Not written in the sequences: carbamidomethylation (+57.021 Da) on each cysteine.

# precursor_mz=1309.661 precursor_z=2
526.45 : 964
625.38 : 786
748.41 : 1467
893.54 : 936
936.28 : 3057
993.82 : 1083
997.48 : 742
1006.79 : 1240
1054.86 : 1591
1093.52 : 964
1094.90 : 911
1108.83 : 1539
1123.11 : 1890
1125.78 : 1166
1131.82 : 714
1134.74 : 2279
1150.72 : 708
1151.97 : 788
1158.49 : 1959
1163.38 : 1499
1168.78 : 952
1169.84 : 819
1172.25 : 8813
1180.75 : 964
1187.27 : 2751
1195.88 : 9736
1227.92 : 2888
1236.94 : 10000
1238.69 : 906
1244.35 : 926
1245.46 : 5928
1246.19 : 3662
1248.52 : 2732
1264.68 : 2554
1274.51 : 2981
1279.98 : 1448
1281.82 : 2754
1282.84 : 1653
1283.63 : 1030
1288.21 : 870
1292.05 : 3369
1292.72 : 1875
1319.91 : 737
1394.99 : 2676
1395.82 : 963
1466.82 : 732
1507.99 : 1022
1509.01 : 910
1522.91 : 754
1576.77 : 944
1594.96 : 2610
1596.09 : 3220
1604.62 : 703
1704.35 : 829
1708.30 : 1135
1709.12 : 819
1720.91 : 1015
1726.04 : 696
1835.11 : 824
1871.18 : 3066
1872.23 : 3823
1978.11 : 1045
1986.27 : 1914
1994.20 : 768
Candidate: MPCTE(me)DYLSLILNRLCVLHEK
Chance of being right: 75%
Not ruled out: MPCTED(me)YLSLILNRLCVLHEK (prob. 10%); another sequence or form (prob. 15%)
The peaks do not settle the modification site.
From protein: Albumin (ALB, P02769)
Position in protein: 469-489
Species: Bos taurus
Assignments (first sequence):
526.45: y4
625.38: y5
1054.86: y8
1168.78: y9
1281.82: y10
1394.99: y11
1507.99: y12
1594.96: y13
1708.30: y14
1871.18: y15
936.28: y15++
1986.27: y16
993.82: y16++
1195.88: y19++
1244.35: y20++
748.41: b6
1720.91: b14
1994.20: b16
997.48: b16++
1172.25: b19++
1236.94: b20++
1150.72: y9-H2O
1151.97: y9-NH3
893.54: b7-H2O
1093.52: b9-H2O
1319.91: b11-H2O
1169.84: y9 isotope
1282.84: y10 isotope
1395.82: y11 isotope
1509.01: y12 isotope
1596.09: y13 isotope
1709.12: y14 isotope
1872.23: y15 isotope

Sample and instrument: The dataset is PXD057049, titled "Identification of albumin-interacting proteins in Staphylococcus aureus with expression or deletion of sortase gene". The sample was taken from Staphylococcus aureus. Sample conditions: genotype: srtA deletion; treatment: albumin bait; extract: albumin pull-down. The digesting enzyme was trypsin. MS/MS on LTQ Orbitrap Elite, fragmentation by CID. Low-resolution MS/MS; allow 0.5 m/z on fragment masses.